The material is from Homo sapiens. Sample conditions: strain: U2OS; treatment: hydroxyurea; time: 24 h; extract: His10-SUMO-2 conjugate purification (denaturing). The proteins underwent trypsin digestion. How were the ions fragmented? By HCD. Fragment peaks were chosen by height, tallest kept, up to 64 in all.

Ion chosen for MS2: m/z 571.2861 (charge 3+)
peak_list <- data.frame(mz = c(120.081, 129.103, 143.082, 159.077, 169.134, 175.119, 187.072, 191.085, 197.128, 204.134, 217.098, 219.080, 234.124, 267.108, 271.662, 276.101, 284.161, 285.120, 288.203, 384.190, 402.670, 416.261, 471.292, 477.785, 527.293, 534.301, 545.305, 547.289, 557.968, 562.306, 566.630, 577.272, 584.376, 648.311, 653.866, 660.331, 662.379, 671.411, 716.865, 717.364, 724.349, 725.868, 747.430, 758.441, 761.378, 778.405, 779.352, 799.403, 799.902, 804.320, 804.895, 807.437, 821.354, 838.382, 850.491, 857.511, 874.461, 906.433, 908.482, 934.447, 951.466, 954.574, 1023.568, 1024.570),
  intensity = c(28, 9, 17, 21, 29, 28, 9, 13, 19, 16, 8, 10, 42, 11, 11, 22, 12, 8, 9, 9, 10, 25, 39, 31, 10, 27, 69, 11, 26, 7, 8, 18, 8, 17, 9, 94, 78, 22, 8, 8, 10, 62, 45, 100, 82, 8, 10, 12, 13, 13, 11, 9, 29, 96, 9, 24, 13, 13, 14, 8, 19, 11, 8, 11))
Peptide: NFFRGTDLTDEQIR
Certainty: 0.99
PTMs: none
Theoretical neutral mass: 1710.8325 Da
Mass error: +2.3 ppm
Explained intensity: 46%
Bond coverage: 9 of 13
Precursor neutral mass: 1710.836 Da
Order not fixed by the main ion series: F3-D7
Matched peaks:
ion	m/z
Imm-F	120.081
int. GT	159.077
y1	175.119
a2	234.124
y2	288.203
y3	416.261
y4-H2O	527.293
y4	545.305
y5	660.331
y12-H2O 2+	716.865
y12-H2O 2+ isotope	717.364
y12 2+	725.868
y6	761.378
y13 2+	799.403
y13 2+ isotope	799.902
b7-NH3	821.354
b7	838.382
y7	874.461
b8-NH3	934.447
b8	951.466